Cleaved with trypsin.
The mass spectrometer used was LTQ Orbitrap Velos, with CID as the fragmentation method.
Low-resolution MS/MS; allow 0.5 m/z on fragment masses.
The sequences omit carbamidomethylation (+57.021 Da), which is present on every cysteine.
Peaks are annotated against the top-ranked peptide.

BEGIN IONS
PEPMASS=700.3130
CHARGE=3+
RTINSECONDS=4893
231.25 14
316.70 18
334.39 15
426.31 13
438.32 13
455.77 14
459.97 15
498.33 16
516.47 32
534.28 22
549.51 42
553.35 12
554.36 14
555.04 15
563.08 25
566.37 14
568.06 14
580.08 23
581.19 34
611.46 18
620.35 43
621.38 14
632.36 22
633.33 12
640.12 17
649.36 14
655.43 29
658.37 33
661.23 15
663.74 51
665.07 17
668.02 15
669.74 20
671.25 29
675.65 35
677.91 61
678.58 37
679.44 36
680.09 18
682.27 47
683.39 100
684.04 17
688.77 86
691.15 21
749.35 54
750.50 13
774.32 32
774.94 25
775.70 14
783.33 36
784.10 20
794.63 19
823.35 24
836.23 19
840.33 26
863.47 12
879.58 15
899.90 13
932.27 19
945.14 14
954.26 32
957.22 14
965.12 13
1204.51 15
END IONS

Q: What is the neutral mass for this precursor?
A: Result 2097.917 Da; calc: (m/z − 1.00728) × 3.

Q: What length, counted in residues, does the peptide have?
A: 17 residues long.

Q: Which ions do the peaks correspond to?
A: 549.51 = y4, 678.58 = y5, 749.35 = y6, 620.35 = y10 2+, 783.33 = y12 2+, 840.33 = y13 2+, 534.28 = b5, 568.06 = b9 2+, 675.65 = b11 2+, 516.47 = b5-H2O, 954.26 = b16-H2O 2+, 750.50 = y6 M+1

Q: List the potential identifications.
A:
- FATTIYYNCDTAECTLR (0.99)

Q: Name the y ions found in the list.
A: y4, y5, y6, y10, y12 and y13.

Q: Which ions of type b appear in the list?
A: b5, b9 and b11.

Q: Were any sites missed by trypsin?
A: The peptide contains none.